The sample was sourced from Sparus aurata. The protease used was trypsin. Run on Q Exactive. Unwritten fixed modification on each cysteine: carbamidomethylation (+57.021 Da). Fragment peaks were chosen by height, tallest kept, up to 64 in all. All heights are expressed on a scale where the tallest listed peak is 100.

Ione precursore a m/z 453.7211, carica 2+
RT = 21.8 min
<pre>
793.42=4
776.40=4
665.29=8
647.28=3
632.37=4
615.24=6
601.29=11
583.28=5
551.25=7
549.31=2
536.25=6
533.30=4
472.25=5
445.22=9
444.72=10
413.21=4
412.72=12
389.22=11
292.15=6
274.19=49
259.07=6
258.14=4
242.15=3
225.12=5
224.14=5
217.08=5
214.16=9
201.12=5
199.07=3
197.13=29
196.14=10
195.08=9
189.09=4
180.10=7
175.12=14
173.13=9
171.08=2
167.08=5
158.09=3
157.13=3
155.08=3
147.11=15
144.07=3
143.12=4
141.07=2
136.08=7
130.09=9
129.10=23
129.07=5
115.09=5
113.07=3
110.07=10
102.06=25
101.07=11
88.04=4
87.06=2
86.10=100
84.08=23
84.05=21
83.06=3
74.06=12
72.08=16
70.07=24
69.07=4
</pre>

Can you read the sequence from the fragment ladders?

The precursor ion at m/z 453.7211 carries charge 2+, so its neutral mass is 905.428 Da.

y series, reading in from the C-terminus, initial value water plus a proton (19.018):
y1 175.12: +156.10 = R
y2 274.19: +99.07 = V
y3 389.22: +115.03 = D
y4 536.25: +147.03 = M(+15.99)
y5 665.29: +129.04 = E
From the final y ion to the full peptide (MH+): 241.14 = a mass that would fit L/I + Q

So far the sequence reads [gap 241.14]EM(ox)DVR, with masses in place of the unread parts.

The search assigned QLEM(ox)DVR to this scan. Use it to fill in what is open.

241.14 = QL (calculated 241.143)
Peptide mass: 905.428 Da (calculated).

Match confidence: very strong
Ion assignments:
* 86.10 = L/I immonium
* 274.19 = y(2)+
* 102.06 = E immonium
* 84.05 = E-H2O immonium
* 72.08 = V immonium
* 175.12 = y(1)+
* 101.07 = a(1)+
* 389.22 = y(3)+
* 601.29 = y(5)-CH4SO+
* 444.72 = precursor-H2O++
* 214.16 = a(2)+
* 665.29 = y(5)+
* 615.24 = b(5)-H2O+
* 536.25 = y(4)+
* 225.12 = b(2)-NH3+
* 224.14 = b(2)-H2O+
* 472.25 = y(4)-CH4SO+
* 88.04 = D immonium
* 647.28 = y(5)-H2O+
* 242.15 = b(2)+
* 158.09 = y(1)-NH3+